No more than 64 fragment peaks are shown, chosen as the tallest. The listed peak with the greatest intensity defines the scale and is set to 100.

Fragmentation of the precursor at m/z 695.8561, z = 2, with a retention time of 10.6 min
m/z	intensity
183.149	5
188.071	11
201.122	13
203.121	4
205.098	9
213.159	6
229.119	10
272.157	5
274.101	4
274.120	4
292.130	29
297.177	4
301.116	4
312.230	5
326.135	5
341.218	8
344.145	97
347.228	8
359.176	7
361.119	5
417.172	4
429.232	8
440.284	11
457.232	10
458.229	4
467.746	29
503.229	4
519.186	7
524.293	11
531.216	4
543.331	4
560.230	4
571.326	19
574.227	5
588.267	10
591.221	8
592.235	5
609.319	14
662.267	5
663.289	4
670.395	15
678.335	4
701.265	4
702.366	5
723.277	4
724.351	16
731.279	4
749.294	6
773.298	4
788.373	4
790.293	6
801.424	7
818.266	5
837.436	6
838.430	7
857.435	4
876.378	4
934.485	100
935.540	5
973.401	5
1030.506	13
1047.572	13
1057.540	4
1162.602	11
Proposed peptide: DLDLPLDFDSLK - near certain
Calculated mass: 1389.7028 Da | Mass error: -3.7 ppm | Explained intensity: 54% | Backbone bonds with an ion: 7 of 11 | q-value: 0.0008 | Protein match: NADH dehydrogenase (Quinone) (Cthe_0429, A3DCI8) | Position in protein: 435-446 | Taxon: Acetivibrio thermocellus | Observed mass: 1389.698 Da | Order taken from the database: D1-L2, F8-D9, S10-K12
Peak labels: a2 201.122, b2 229.119, b3-H2O 326.135, b3 344.145, y3 347.228, a4 429.232, b4 457.232, y8++ 467.746, y9++ 524.293, PLDFD internal 588.267, y5 609.319, y6 724.351, y7 837.436, y8 934.485, y9 1047.572, y10 1162.602

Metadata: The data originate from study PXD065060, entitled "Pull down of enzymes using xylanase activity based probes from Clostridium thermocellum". This sample is of Acetivibrio thermocellus DSM 2360 origin. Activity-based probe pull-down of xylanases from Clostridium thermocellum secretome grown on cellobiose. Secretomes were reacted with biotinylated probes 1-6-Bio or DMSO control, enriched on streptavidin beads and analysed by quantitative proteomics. The protease here was trypsin. The data come from timsTOF HT.